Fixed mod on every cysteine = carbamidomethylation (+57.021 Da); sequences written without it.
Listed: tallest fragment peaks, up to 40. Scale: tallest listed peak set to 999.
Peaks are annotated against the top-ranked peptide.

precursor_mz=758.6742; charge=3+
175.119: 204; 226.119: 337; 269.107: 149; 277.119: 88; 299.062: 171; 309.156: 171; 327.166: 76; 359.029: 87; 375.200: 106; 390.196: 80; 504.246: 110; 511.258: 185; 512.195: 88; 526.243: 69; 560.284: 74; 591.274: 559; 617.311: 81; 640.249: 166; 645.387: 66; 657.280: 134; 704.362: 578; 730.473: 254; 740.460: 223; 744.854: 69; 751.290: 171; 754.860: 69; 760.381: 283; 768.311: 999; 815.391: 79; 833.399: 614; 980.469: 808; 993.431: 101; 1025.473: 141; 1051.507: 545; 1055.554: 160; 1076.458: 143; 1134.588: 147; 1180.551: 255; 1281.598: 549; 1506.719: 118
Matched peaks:
175.119  y1
226.119  internal QP
269.107  b2
277.119  internal FE
309.156  internal PQT-18
327.166  internal PQT
375.200  y3
504.246  y4
512.195  b4
591.274  y5
640.249  b5
704.362  y6
744.854  y13-18^2
751.290  b6-17
768.311  b6
815.391  y7-18
833.399  y7
980.469  y8
993.431  b8
1051.507  y9
1076.458  b9-18
1180.551  y10
1281.598  y11
1506.719  y13
Best hit: MHENQQPQTEAFELSEAER
Assignment confidence: 0.99
Calculated mass: 2273.0019 Da
Mass error: -0.5 ppm
Explained intensity: 76%
Backbone bonds with an ion: 14 of 18
From protein: NADH-quinone oxidoreductase subunit E (nuoE, A0A0E3A9B1)
Protein positions: 1-19
Species: Enterobacter cloacae
Neutral mass: 2273.001 Da
Residues the ladder does not order: M1-H2, E3-N4, P7-Q8, A17-E18

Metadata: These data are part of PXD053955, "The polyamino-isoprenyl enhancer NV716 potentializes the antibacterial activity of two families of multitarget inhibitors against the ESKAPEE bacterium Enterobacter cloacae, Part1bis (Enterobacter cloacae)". The sample was prepared from Enterobacter cloacae. Conditions of this sample: strain: ATCC 23355; material: cell lysate; extract: streptavidin enrichment of click-labelled proteins. The digesting enzyme was trypsin. For these measurements the instrument was Q Exactive Plus. Note that fragments of known charge are reported as if singly charged.